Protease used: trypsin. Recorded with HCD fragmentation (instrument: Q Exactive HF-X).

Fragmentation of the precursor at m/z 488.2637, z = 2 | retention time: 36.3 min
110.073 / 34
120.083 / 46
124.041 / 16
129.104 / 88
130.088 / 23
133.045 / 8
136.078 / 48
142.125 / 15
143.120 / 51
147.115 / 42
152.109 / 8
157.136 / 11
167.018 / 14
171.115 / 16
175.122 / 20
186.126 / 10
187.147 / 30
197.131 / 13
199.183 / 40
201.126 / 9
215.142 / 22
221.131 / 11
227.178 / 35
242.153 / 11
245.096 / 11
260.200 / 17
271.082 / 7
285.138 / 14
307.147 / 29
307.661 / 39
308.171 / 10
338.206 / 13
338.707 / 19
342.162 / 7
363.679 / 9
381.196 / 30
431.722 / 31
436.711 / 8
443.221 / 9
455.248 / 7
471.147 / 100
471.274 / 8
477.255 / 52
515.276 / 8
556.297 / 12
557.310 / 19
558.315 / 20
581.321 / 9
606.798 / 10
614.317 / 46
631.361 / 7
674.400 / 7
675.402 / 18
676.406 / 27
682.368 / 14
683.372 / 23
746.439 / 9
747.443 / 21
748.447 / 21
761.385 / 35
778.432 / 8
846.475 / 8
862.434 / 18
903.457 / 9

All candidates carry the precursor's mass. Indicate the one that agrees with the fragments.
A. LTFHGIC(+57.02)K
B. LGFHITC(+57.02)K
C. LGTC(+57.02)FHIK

Option A: LTFHGIC(+57.02)K. The number of matched b and y ions is 11 for A, 6 for B and 5 for C.

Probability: 0.99
Peaks accounted for: 110.073: imm H; 120.083: imm F; 129.104: y1-H2O; 130.088: y1-NH3; 133.045: imm C(cam); 147.115: y1; 187.147: a2; 197.131: b2-H2O; 215.142: b2; 307.147: y2; 307.661: y5 2+; 342.162: int FHG; 381.196: y6 2+; 431.722: y7 2+; 455.248: int FHGI; 477.255: y4; 556.297: b5; 614.317: y5; 761.385: y6; 862.434: y7